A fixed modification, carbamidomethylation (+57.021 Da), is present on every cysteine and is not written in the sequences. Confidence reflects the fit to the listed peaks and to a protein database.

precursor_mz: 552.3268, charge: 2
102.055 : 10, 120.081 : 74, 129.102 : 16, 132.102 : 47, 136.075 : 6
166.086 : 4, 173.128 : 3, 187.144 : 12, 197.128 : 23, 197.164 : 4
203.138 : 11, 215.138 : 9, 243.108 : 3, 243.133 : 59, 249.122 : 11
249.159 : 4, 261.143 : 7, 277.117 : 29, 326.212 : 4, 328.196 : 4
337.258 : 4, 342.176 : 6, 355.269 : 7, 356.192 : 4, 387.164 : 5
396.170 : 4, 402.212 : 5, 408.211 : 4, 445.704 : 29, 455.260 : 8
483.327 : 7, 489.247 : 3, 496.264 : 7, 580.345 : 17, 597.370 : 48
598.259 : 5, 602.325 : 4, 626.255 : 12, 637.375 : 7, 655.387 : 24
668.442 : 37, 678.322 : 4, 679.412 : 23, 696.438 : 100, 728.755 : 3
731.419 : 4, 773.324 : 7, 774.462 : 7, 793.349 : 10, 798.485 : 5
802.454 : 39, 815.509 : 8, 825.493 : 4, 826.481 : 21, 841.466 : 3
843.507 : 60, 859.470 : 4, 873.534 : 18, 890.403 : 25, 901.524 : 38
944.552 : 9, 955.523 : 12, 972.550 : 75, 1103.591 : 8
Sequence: KLIQNVFEI
Probability: 99%
PTMs: none
Elemental formula: C52H86N12O14
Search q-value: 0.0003
Protein match: Exocyst complex component 5 (EXOC5, O00471)
Protein positions: 274-282
Order taken from the database: K1-I3
Ions assigned:
102.055 : 10 "imm. E", 120.081 : 74 "imm. F", 129.102 : 16 "unassigned", 132.102 : 47 "y1", 136.075 : 6 "unassigned"
166.086 : 4 "unassigned", 173.128 : 3 "unassigned", 187.144 : 12 "unassigned", 197.128 : 23 "unassigned", 197.164 : 4 "unassigned"
203.138 : 11 "unassigned", 215.138 : 9 "unassigned", 243.108 : 3 "internal QN", 243.133 : 59 "y2-18", 249.122 : 11 "internal FE-28"
249.159 : 4 "unassigned", 261.143 : 7 "y2", 277.117 : 29 "internal FE", 326.212 : 4 "unassigned", 328.196 : 4 "unassigned"
337.258 : 4 "b3-18", 342.176 : 6 "internal QNV", 355.269 : 7 "b3", 356.192 : 4 "internal IQN", 387.164 : 5 "unassigned"
396.170 : 4 "unassigned", 402.212 : 5 "unassigned", 408.211 : 4 "y3", 445.704 : 29 "unassigned", 455.260 : 8 "internal IQNV"
483.327 : 7 "b4", 489.247 : 3 "internal QNVF", 496.264 : 7 "unassigned", 580.345 : 17 "b5-17", 597.370 : 48 "b5"
598.259 : 5 "unassigned", 602.325 : 4 "unassigned", 626.255 : 12 "unassigned", 637.375 : 7 "unassigned", 655.387 : 24 "unassigned"
668.442 : 37 "a6", 678.322 : 4 "unassigned", 679.412 : 23 "b6-17", 696.438 : 100 "b6", 728.755 : 3 "unassigned"
731.419 : 4 "unassigned", 773.324 : 7 "unassigned", 774.462 : 7 "unassigned", 793.349 : 10 "unassigned", 798.485 : 5 "unassigned"
802.454 : 39 "unassigned", 815.509 : 8 "a7", 825.493 : 4 "b7-18", 826.481 : 21 "b7-17", 841.466 : 3 "unassigned"
843.507 : 60 "b7", 859.470 : 4 "unassigned", 873.534 : 18 "unassigned", 890.403 : 25 "unassigned", 901.524 : 38 "unassigned"
944.552 : 9 "a8", 955.523 : 12 "b8-17", 972.550 : 75 "b8", 1103.591 : 8 "unassigned"

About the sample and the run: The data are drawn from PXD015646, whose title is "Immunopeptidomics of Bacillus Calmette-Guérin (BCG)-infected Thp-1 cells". The study looks for mycobacterial peptides presented by HLA molecules on THP-1 macrophages infected with BCG, to find new tuberculosis vaccine antigens. HLA class I (W6/32) peptides were eluted from infected cells under several conditions (live or heat-killed BCG, with or without IFN-gamma plus anti-IL10, harvested at 1 or 7 days). Each sample was split into two HPLC fraction pools. Conditions of this sample: organism: Homo sapiens infected with Mycobacterium bovis BCG; strain: THP-1; material: macrophage-like cells (PMA-differentiated); treatment: infection with BCG-GFP; extract: HLA class I-bound peptides (W6/32 immunoprecipitation); fraction: pooled odd HPLC fractions. Enzyme: none (no digestion step). Measurements were performed with Orbitrap Fusion Lumos as the instrument.